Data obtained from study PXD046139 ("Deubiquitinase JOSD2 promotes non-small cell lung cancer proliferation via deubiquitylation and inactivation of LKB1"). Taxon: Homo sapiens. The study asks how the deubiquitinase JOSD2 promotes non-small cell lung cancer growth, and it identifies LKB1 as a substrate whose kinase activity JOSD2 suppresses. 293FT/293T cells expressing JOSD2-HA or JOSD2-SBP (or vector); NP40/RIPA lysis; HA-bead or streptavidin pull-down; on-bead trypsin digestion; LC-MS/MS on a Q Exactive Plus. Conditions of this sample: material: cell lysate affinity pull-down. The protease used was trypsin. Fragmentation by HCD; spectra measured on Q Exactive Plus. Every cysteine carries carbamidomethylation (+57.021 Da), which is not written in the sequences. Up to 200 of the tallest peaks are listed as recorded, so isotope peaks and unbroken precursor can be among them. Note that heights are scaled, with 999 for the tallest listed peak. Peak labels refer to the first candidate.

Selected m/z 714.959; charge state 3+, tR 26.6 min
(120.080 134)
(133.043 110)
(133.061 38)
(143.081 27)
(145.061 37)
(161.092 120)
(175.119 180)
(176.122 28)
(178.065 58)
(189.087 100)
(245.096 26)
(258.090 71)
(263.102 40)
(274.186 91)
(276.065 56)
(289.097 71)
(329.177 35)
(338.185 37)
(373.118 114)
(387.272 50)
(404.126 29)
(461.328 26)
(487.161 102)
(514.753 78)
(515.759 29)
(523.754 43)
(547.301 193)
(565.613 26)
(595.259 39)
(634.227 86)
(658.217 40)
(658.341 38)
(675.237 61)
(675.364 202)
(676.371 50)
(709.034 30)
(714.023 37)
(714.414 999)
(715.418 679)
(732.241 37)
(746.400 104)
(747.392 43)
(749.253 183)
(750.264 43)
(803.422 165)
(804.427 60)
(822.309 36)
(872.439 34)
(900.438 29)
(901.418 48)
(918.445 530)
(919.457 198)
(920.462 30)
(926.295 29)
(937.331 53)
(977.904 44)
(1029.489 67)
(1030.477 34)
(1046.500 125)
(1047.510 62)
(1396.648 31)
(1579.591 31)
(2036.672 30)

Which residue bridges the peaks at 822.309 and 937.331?
Gap: 115.022 | Match: aspartate (D) | Residue mass: 115.027

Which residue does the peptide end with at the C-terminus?
Arginine, i.e. R.

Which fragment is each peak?
175.12 y1 +R, 274.19 y2 +V, 387.27 y3 +I, 547.30 y4 +C, 675.36 y5 +Q, 338.19 y5^2+, 746.40 y6 +A, 803.42 y7 +G, 918.45 y8 +N(+0.98), 1046.50 y9 +Q, 523.75 y9^2+, 977.90 y16^2+, 189.09 b2 +TS, 675.24 b6, 822.31 b7 +F, 937.33 b8 +D, 658.34 y5-17, 901.42 y8-17, 1029.49 y9-17, 595.26 y10-17^2+, 658.22 b6-17, 161.09 a2, 258.09 PC internal, 263.10 FD internal, 276.07 CD internal, 289.10 CQ internal, 373.12 PCD internal, 404.13 DCQ internal, 487.16 PCDN internal, 634.23 PCDNF internal, 749.25 PCDNFD internal, 120.08 imm(F), 133.04 imm(C(cam)), 176.12 y1 iso1, 676.37 y5 iso1, 804.43 y7 iso1, 1047.51 y9 iso1

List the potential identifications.
TSPCDNFDCQN(+0.98)GAQCIVR
How sure: 99%

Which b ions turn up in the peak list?
b2, b6, b7 and b8.

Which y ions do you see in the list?
y1, y2, y3, y4, y5, y6, y7, y8, y9 and y16.

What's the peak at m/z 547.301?
The identity of the m/z 547.301 peak is y4: the last 4 residues (CIVR), charge 1+.

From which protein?
Slit homolog 2 protein (SLIT2, O94813), residues 1122 to 1139.